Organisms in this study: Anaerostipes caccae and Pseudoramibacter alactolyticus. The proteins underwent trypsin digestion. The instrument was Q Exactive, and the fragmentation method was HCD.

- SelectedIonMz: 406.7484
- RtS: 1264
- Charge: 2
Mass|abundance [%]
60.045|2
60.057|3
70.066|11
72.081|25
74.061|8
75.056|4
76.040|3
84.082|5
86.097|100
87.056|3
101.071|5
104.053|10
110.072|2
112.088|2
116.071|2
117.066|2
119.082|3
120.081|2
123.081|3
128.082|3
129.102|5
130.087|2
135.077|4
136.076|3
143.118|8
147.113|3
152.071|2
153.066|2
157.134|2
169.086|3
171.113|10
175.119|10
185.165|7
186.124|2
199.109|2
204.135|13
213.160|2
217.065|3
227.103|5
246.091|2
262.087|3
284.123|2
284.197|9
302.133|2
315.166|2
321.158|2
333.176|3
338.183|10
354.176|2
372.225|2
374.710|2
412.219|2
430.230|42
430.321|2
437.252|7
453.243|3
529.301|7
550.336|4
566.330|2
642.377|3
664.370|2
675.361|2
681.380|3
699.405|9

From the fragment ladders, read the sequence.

The neutral mass calculated from the precursor m/z 406.7484 and charge 2+ is 811.482 Da.

y ladder (C-terminus first), start = water + proton (19.018):
y1 147.113: +128.095 = K
y2 204.135: +57.022 = G
y3 333.176: +129.041 = E
y4 430.230: +97.054 = P
y5 529.301: +99.071 = V
y6 642.377: +113.076 = L/I
y7 699.405: +57.028 = G
From: last y ion; to: whole peptide (MH+); difference: 113.08 = L/I

The b series is read from the N-terminus and starts from a proton (1.007):
b2 171.113: +170.106 = a mass that would fit A + V, or G + L/I
b3 284.197: +113.084 = L/I

LGLVPEGK is the matched peptide, and its calculated mass is 811.480 Da. These steps cannot tell L from I.

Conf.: 99%
Annotated peaks: 86.097 imm(L/I), 430.230 y4, 72.081 imm(V), 204.135 y2, 70.066 imm(P), 171.113 b2, 284.197 b3, 699.405 y7, 143.118 a2, 529.301 y5, 185.165 int. LV-CO, 227.103 int. PE, 129.102 y1-H2O, 84.082 imm(K-NH3), 333.176 y3, 642.377 y6, 147.113 y1, 315.166 y3-H2O, 284.123 int. PEG, 186.124 y2-H2O, 130.087 y1-NH3, 213.160 int. LV, 412.219 y4-H2O, 199.109 int. PE-CO